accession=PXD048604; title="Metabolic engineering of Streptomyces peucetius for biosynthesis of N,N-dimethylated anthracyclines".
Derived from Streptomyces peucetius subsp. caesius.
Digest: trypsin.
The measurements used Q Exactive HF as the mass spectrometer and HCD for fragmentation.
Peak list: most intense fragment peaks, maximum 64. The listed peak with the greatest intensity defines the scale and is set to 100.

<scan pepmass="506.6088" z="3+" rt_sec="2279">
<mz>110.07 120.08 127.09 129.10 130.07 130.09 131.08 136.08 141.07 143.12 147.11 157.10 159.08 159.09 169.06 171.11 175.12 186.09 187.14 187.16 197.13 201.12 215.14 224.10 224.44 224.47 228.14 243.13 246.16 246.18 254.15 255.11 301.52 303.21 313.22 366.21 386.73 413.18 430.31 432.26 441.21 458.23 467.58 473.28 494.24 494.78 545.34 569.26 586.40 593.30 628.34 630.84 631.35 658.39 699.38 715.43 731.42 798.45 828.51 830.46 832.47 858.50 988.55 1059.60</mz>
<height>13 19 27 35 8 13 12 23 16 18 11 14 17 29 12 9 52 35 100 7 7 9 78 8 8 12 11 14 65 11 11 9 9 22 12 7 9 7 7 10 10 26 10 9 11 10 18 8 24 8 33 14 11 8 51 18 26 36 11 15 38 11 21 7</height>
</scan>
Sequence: VGTGGSAGVTWLEKR
P(correct): 0.99
Modified residues: none
Intensity explained: 27%
Bonds covered: 10 of 14
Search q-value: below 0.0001
Observed mass: 1516.805 Da
What each peak is: 175.12 [y(1)], 832.47 [y(6)], 129.10 [a(2)], 159.09 [immonium W], 731.42 [y(5)], 303.21 [y(2)], 988.55 [y(8)], 545.34 [y(4)], 157.10 [b(2)], 630.84 [y(12)²⁺], 228.14 [internal-AGV], 494.78 [y(8)²⁺], 441.21 [b(6)-H2O], 432.26 [y(3)], 569.26 [b(8)-H2O], 366.21 [y(5)²⁺], 1059.60 [y(9)]